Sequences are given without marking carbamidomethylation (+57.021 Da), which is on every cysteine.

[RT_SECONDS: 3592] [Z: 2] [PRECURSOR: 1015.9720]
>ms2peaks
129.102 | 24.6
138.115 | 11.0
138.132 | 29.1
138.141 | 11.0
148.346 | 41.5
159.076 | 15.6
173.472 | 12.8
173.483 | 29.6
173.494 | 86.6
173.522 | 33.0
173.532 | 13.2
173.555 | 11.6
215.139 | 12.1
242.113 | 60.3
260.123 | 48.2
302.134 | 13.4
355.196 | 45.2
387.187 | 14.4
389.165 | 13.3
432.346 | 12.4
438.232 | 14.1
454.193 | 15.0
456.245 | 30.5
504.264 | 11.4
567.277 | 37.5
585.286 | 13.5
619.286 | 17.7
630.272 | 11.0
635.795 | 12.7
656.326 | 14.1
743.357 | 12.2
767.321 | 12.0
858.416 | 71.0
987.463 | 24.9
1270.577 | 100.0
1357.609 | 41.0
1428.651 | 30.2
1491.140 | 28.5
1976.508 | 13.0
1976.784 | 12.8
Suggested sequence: SATITEASPADEPAADVEEK, probability 99%
Elemental formula: C84H135N21O37
Theoretical neutral mass: 2029.9328 Da
Precursor mass error: -1.6 ppm
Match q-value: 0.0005
Order taken from the database: S1-A2, I4-E6, A10-D11, E12-P13, V17-K20
Annotated peaks: 1270.577 b13, 858.416 b9, 242.113 b3-H2O, 260.123 b3, 355.196 b4-H2O, 1357.609 y13, 456.245 b5-H2O, 1428.651 y14, 987.463 y9, 129.102 y1-H2O, 619.286 y5, 159.076 b2, 387.187 y3-H2O, 656.326 b7-H2O, 585.286 b6-H2O, 302.134 TEA internal, 389.165 TEAS internal, 635.795 y12²⁺, 743.357 b8-H2O, 215.139 TI internal, 504.264 y4

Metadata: Origin (species): Triticum aestivum. Wheat mutant RYNO3936 and its wild-type parent Tugela DN were subjected to water deficit stress and re-watering. Leaf proteomes were compared over time (day 0, 7, 14, 21) by iTRAQ LC-MS. The sample: material: leaf. The enzyme used for digestion was trypsin. MS used: Orbitrap Fusion.